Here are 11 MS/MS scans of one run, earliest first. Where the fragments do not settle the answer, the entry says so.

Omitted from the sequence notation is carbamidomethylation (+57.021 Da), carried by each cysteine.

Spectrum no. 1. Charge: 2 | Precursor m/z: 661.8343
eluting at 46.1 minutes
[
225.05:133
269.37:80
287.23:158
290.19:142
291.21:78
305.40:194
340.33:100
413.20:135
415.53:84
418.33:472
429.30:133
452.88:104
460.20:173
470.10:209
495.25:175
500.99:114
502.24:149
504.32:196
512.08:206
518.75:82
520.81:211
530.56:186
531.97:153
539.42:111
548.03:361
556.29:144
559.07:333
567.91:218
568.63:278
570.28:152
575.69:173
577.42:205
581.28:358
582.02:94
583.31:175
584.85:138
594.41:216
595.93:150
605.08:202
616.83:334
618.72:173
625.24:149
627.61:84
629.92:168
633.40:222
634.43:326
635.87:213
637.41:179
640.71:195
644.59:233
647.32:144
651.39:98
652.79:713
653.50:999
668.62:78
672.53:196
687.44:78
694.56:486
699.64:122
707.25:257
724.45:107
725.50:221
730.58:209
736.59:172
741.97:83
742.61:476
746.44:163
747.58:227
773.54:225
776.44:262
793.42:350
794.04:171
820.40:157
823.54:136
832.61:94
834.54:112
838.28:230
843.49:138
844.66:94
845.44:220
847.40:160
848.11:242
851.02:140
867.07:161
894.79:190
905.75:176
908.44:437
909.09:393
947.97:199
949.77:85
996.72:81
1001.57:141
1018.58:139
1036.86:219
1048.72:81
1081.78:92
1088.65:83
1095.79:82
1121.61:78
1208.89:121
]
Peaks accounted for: y3+ (305.40) | y4+ (418.33) | y5+ (581.28) | y6+ (694.56) | y7+ (793.42) | y8+ (908.44) | b3+ (287.23) | b7+ (742.61) | b9+ (1018.58) | b7-H2O+ (724.45) | b9-NH3+ (1001.57) | b10-NH3+ (1088.65) | a5+ (502.24) | precursor-H2O++ (652.79)
What it could be:
1. N[+0.9840]GNQDVIYLSAK [0.85]
2. NGN[+0.9840]QDVIYLSAK [0.15]
Monoisotopic mass: 1321.6514 Da
Precursor error: +2.0 ppm
Cleavages seen: 7 of 11

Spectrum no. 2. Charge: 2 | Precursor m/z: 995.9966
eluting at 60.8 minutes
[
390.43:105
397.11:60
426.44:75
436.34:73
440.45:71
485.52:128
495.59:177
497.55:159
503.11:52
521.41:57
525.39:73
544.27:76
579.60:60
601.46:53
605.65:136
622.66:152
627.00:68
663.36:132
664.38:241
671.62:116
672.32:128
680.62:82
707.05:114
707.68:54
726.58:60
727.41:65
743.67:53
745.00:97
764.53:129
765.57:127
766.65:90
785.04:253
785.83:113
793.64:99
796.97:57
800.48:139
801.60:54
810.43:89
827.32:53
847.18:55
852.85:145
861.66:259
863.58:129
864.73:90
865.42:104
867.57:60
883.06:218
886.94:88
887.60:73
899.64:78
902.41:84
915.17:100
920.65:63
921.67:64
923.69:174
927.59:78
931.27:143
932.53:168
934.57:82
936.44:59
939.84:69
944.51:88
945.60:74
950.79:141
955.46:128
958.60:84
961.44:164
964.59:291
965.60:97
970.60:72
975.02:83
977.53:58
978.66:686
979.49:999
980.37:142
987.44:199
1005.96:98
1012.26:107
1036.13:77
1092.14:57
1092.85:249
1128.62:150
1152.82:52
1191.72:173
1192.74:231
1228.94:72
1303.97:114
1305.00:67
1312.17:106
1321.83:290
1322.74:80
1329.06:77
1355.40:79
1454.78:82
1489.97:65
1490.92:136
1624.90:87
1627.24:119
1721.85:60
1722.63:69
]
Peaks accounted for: none made
What it could be: none found

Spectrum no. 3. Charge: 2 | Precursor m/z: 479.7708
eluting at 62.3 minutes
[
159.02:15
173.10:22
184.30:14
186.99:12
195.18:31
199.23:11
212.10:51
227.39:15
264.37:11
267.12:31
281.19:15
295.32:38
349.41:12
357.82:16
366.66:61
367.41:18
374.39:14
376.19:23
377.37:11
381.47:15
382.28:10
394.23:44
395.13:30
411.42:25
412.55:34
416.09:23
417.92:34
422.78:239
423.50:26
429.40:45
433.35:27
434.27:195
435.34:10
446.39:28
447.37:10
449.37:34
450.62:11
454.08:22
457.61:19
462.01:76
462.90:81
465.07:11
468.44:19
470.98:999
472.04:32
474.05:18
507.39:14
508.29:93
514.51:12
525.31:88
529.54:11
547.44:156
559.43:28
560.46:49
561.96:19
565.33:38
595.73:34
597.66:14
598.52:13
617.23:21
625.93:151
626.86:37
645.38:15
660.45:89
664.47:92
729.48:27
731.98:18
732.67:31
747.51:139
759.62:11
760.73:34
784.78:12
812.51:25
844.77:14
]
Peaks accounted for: y3+ (434.27) | y4+ (547.44) | y5+ (660.45) | y6+ (747.51) | y7++ (422.78) | b2+ (212.10) | b5+ (525.31) | b7+ (812.51) | y6-H2O+ (729.48) | b2-NH3+ (195.18) | b4-H2O+ (394.23) | b5-NH3+ (508.29) | precursor-H2O++ (470.98) | y3+ isotope (435.34)
What it could be:
1. NPSLLPW[+3.9949]K [0.90]
Monoisotopic mass: 957.5284 Da
Precursor error: -1.4 ppm
Cleavages seen: 6 of 7

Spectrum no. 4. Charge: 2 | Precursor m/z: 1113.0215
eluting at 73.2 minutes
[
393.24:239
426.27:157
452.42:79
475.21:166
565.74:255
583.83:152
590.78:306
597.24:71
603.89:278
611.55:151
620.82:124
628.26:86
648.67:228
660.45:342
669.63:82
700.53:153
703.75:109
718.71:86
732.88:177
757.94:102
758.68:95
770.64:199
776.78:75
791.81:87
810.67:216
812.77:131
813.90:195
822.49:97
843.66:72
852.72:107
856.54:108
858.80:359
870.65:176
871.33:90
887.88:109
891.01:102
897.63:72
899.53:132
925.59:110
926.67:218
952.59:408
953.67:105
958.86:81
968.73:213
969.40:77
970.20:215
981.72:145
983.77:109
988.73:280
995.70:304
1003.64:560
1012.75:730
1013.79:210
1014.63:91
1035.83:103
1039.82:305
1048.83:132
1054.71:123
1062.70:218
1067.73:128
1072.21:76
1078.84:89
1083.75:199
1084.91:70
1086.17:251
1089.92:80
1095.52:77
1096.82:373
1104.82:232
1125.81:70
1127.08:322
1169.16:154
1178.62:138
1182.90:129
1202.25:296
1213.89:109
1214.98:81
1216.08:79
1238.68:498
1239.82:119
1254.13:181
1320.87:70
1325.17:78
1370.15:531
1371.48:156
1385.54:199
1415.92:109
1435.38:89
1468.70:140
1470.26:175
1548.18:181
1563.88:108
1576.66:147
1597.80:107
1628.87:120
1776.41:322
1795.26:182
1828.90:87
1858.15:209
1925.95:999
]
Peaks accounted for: y4+ (452.42) | y8+ (810.67) | y9+ (925.59) | y10+ (1012.75) | y11+ (1125.81) | y12+ (1238.68) | y14+ (1468.70) | y15+ (1597.80) | b8+ (856.54) | b11+ (1213.89) | b13+ (1415.92) | b6-NH3+ (611.55) | b10-NH3+ (1083.75) | y10+ isotope (1013.79) | b10-NH3+ isotope (1084.91) | b11+ isotope (1214.98) | y12+ isotope (1239.82)
What it could be:
1. DLGINDEVMLLSDGN[+0.9840]GEFTGK [0.90]
Monoisotopic mass: 2224.0205 Da
Precursor error: +3.6 ppm
Cleavages seen: 9 of 20

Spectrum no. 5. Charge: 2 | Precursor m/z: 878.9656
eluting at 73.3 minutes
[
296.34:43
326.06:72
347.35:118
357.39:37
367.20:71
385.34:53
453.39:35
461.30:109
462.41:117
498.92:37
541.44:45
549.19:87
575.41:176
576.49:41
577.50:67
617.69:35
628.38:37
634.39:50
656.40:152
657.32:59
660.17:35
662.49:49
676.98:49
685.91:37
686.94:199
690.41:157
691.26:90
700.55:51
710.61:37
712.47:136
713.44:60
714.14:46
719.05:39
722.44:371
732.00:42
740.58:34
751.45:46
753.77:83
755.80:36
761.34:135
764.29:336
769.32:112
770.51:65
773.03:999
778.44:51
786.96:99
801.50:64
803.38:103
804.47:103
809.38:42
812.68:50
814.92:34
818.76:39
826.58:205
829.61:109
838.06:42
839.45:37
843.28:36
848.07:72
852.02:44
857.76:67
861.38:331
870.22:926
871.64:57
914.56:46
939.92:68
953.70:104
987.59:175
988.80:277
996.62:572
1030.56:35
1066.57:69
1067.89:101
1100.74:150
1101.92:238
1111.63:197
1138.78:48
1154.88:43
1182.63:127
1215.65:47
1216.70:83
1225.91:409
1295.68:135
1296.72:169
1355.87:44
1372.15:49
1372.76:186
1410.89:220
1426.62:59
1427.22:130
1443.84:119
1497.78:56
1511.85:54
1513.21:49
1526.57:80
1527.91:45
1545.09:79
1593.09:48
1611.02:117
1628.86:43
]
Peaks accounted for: y5+ (461.30) | y8+ (804.47) | y10+ (988.80) | y11+ (1101.92) | y12+ (1216.70) | y14+ (1427.22) | y14++ (714.14) | b5+ (541.44) | b6+ (656.40) | b9+ (953.70) | b12+ (1296.72) | b15+ (1511.85) | b16+ (1611.02) | y9-H2O+ (857.76) | b16-H2O+ (1593.09) | precursor-H2O++ (870.22) | b6+ isotope (657.32)
What it could be:
1. KDSPLDIIAIN[+0.9840]DTGGVK [0.80]
2. something else [0.20]

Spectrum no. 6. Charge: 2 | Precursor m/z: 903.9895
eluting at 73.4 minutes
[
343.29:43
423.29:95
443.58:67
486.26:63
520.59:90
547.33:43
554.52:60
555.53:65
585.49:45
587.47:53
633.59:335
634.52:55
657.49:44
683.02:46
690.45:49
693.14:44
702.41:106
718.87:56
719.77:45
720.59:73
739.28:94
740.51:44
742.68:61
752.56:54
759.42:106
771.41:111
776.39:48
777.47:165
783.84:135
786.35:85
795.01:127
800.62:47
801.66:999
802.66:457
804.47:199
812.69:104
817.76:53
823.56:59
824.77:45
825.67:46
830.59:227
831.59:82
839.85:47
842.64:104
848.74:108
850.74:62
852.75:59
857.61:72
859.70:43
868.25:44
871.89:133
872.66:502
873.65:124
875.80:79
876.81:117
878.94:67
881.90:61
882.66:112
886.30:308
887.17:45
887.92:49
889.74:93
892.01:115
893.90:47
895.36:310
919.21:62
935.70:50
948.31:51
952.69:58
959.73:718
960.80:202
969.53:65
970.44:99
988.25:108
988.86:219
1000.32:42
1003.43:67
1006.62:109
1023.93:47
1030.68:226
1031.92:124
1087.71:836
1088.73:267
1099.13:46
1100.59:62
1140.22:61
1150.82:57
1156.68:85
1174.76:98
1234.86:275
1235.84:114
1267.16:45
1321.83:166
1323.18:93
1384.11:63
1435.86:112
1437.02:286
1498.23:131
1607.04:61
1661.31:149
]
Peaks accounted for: y3+ (423.29) | y5+ (633.59) | y7+ (801.66) | y8+ (872.66) | y9+ (959.73) | y10+ (1030.68) | y11+ (1087.71) | y12+ (1234.86) | y13+ (1321.83) | y14+ (1437.02) | y16+ (1607.04) | b5+ (486.26) | b7+ (720.59) | b8+ (777.47) | b9+ (848.74) | b10+ (935.70) | b11+ (1006.62) | b13+ (1174.76) | b6-H2O+ (555.53) | b7-H2O+ (702.41) | b8-H2O+ (759.42) | b9-H2O+ (830.59) | b13-H2O+ (1156.68) | a4+ (343.29) | precursor-H2O++ (895.36) | y5+ isotope (634.52) | y7+ isotope (802.66) | y8+ isotope (873.65) | y9+ isotope (960.80) | y11+ isotope (1088.73) | y12+ isotope (1235.84)
What it could be:
1. SIGIN[+0.9840]SFGASAPAPLLYK [0.95]
Monoisotopic mass: 1805.9564 Da
Precursor error: +4.5 ppm
Cleavages seen: 11 of 17

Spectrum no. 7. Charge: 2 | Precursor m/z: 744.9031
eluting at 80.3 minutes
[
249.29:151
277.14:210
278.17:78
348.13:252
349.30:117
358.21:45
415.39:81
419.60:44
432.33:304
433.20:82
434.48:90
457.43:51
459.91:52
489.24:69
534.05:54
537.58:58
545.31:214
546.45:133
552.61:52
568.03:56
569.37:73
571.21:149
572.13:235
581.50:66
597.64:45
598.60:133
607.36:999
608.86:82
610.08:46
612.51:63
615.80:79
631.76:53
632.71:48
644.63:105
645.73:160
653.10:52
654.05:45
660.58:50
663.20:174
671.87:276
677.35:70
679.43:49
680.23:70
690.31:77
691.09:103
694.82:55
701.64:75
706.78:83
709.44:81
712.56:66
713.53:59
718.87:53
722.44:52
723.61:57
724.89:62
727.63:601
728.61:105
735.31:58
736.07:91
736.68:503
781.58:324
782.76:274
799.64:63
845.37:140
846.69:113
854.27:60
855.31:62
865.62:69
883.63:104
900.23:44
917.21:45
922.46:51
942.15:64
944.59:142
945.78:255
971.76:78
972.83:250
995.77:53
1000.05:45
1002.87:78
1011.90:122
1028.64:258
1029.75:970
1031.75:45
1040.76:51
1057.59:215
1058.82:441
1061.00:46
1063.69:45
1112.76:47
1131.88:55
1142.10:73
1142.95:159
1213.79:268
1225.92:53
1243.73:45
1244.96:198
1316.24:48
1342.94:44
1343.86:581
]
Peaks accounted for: y3+ (432.33) | y4+ (545.31) | y5+ (644.63) | y6+ (781.58) | y8+ (1028.64) | b2+ (277.14) | b3+ (348.13) | b7+ (845.37) | b8+ (944.59) | b9+ (1057.59) | b10+ (1243.73) | b6-H2O+ (690.31) | a2+ (249.29) | b11++ or y11++ (671.87) | precursor-H2O++ (736.07) | y3+ isotope (433.20)
What it could be:
1. FEALGW[+3.9949]HVIWVK [0.90]
Monoisotopic mass: 1487.7925 Da
Precursor error: -0.6 ppm
Cleavages seen: 8 of 11

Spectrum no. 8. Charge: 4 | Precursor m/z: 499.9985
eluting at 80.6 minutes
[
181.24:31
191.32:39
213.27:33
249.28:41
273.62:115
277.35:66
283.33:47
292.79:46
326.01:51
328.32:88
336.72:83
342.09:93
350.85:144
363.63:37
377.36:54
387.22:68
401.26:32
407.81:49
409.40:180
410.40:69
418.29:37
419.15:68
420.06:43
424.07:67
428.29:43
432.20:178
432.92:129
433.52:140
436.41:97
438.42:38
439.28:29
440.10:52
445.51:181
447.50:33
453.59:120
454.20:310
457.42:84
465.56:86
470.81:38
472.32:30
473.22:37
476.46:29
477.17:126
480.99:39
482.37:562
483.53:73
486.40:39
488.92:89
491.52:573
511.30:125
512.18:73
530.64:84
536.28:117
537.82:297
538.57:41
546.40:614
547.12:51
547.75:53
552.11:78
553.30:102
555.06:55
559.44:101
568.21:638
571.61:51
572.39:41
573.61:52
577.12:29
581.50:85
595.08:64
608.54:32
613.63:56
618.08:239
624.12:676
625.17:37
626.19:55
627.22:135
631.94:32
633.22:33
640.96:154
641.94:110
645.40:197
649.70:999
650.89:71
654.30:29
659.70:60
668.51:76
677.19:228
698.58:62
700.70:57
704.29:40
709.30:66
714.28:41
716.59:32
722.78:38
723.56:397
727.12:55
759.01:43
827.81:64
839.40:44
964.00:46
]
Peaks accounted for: y3+ (409.40) | y4+ (546.40) | y5+ (645.40) | y6+ (716.59) | y8++ (511.30) | y9++ (568.21) | y10++ (649.70) | y10+++ (433.52) | y15+++ (624.12) | b4+ (482.37) | b5+ (553.30) | b6++ (350.85) | b8++ (488.92) | b11++ (677.19) | b13+++ (530.64) | b3-NH3+ (328.32) | b5-NH3+ (536.28) | y7++ or a4+ (454.20) | y3+ isotope (410.40) | b4+ isotope (483.53)
What it could be:
1. KSEHAFYLDW[+3.9949]AVHSFR [0.90]
Monoisotopic mass: 1995.9591 Da
Precursor error: +2.9 ppm
Cleavages seen: 10 of 15

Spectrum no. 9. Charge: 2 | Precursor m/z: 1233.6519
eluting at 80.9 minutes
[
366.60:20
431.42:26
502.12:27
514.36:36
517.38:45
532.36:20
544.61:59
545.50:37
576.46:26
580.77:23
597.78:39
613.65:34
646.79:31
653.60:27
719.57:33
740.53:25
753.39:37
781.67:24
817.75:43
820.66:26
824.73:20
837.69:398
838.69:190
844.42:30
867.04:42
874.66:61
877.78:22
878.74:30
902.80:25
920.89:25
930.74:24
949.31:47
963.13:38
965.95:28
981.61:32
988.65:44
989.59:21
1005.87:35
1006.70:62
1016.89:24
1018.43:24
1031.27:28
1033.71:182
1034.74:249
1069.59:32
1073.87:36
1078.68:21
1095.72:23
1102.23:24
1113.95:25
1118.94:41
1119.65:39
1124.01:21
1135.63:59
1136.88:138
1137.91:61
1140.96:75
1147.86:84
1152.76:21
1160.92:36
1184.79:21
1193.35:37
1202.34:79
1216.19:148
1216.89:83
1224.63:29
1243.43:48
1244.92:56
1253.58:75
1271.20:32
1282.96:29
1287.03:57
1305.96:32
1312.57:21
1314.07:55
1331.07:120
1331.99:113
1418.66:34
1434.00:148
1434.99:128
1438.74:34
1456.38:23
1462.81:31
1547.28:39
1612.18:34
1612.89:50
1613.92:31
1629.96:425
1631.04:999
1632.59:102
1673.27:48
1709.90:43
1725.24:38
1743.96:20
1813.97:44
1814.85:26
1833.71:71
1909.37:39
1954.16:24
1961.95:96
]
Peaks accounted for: y7+ (837.69) | y10+ (1136.88) | y13+ (1434.00) | b4+ (514.36) | b9+ (1033.71) | b12+ (1331.07) | b15+ (1629.96) | y7-NH3+ (820.66) | b15-NH3+ (1612.89) | y7+ isotope (838.69) | y10+ isotope (1137.91) | b12+ isotope (1331.99) | y13+ isotope (1434.99) | b15-NH3+ isotope (1613.92)
What it could be:
1. REVEVGSYLPLSPSDPSFVLFK [0.99]
Monoisotopic mass: 2465.2842 Da
Precursor error: +2.0 ppm
Cleavages seen: 4 of 21

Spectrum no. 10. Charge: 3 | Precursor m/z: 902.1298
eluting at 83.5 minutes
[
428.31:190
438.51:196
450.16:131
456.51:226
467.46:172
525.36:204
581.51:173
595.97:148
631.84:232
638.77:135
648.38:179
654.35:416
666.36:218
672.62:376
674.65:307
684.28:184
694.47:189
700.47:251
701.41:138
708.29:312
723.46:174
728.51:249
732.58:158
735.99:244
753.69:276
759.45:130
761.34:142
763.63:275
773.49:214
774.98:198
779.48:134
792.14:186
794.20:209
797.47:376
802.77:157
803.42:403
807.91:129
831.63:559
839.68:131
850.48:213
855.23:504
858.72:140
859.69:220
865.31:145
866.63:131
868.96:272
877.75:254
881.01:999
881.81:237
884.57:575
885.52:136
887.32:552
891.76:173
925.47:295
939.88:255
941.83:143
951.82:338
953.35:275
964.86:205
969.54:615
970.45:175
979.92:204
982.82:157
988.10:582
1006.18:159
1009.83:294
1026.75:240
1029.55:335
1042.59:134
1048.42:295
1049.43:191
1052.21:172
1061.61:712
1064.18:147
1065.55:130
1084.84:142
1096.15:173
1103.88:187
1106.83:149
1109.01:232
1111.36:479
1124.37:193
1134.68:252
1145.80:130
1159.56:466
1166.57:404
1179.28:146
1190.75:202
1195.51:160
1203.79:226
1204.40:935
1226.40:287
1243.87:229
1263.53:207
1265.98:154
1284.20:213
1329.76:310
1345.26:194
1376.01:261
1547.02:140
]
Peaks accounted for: y5+ (525.36) | y6+ (654.35) | y9+ (969.54) | y10+ (1159.56) | y12+ (1329.76) | y22++ (1203.79) | b13++ (631.84) | b16++ (773.49) | b17-H2O++ or y24+++ (859.69) | y9+ isotope (970.45)
What it could be:
1. AGGIGEVM[+15.9949]PAHILLGIW[+3.9949]SEVESPGHK [0.40]
2. something else [0.60]

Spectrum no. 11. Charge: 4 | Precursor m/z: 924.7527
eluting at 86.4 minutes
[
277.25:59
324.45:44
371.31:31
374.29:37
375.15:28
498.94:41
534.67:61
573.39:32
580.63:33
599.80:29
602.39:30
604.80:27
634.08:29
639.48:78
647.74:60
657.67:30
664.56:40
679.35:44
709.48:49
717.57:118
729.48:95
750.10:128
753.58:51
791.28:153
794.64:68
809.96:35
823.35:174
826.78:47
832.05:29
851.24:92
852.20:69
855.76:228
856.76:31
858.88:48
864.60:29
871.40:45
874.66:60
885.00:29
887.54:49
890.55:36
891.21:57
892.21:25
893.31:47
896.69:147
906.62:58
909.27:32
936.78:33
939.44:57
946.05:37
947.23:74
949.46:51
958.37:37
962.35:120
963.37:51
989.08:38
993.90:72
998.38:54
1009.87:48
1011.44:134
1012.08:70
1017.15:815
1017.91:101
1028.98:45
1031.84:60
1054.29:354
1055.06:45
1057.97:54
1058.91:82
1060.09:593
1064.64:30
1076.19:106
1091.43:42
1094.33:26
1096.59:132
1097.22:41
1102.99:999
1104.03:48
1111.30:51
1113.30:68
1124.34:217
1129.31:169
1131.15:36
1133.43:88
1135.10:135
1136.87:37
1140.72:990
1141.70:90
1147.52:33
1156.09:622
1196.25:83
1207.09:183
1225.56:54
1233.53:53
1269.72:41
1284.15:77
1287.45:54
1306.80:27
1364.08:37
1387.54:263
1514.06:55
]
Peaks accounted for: y7+ (717.57) | y10+ (1058.91) | y11+ (1156.09) | y15++ (791.28) | y28+++ (1017.15) | y30+++ (1102.99) | y31+++ (1140.72) | b2+ (277.25) | b6+ (794.64) | b21++ (1207.09)
What it could be:
1. IYIEQFEPDVSKHDVDAQIALKPLIDLALSVSK as its M+1 isotope [0.65]
2. IYIEQFEPDVSKHDVDAQ[+0.9840]IALKPLIDLALSVSK [0.20]
3. something else [0.15]

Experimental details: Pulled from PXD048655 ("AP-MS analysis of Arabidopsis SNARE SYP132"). Source species: Arabidopsis thaliana. The sample: material: plasma membrane fraction, GFP-trap co-immunoprecipitate. The proteins underwent trypsin digestion. Spectra from LTQ Orbitrap Elite, fragmentation method CID. Fragment masses are of low resolution, good to about 0.5 m/z.